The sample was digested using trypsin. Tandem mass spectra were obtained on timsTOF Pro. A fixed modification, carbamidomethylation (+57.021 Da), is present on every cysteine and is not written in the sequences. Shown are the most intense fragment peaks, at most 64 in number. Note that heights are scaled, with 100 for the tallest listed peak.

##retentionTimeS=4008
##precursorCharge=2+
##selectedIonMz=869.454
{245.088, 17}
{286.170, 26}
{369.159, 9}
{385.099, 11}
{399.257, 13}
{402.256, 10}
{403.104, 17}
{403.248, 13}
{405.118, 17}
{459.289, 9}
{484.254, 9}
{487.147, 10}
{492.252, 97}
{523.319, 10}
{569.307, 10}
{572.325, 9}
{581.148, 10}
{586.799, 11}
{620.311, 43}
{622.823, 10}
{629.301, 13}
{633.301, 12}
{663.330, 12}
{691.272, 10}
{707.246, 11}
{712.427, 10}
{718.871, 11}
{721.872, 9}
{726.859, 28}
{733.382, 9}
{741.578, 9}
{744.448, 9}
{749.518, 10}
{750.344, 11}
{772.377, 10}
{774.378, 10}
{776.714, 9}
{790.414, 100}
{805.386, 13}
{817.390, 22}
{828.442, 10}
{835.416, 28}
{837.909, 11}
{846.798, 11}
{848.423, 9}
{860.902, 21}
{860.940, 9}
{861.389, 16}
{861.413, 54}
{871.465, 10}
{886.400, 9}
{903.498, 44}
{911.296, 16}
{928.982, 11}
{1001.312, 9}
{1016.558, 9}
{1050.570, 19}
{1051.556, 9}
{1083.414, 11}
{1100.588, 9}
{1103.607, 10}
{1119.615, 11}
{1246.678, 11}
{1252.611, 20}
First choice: TALLSDSFLGLQPYGR (confident)
Mods: none; Formula: C79H124N20O24; Observed mass: 1736.893 Da
Identified fragments: [(790.414, "y7"), (492.252, "y4"), (903.498, "y8"), (620.311, "y5"), (835.416, "b8"), (286.170, "b3"), (817.390, "b8-H2O"), (1252.611, "y11"), (1050.570, "y9"), (399.257, "b4"), (1246.678, "b12"), (569.307, "y10++"), (733.382, "y6"), (1100.588, "b11-H2O"), (860.940, "parent-NH3++")]